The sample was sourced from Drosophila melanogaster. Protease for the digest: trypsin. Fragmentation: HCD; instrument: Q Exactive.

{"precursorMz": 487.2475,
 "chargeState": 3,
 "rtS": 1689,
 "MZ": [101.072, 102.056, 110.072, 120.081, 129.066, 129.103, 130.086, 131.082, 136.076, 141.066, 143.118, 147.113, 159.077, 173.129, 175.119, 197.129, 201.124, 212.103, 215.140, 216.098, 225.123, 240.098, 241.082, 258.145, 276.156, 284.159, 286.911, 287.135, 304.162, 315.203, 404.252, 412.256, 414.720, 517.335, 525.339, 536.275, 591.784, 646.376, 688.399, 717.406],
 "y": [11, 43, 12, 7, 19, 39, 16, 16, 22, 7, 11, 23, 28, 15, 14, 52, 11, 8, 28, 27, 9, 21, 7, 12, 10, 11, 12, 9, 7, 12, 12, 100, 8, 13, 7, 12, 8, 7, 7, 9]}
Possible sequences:
- ELEQENAELKEK (secure, 99%)
Formula: C61H102N16O25
Monoisotopic mass: 1458.7202 Da
Precursor error: +0.3 ppm
Bond coverage: 6 of 11
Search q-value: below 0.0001
Source protein: General vesicular transport factor p115 (p115, Q9W3N6)
Location: 680-691
Species: Drosophila melanogaster
Precursor neutral mass: 1458.721 Da
Residues whose order the peaks leave open: E1-N6
Ions assigned: 147.11 is y1, 276.16 is y2, 404.25 is y3, 517.34 is y4, 646.38 is y5, 717.41 is y6, 129.10 is y1-H2O, 130.09 is y1-NH3, 258.15 is y2-H2O, 536.28 is y9-NH3++, 225.12 is b2-H2O, 102.06 is a1, 215.14 is a2, 101.07 is imm. Q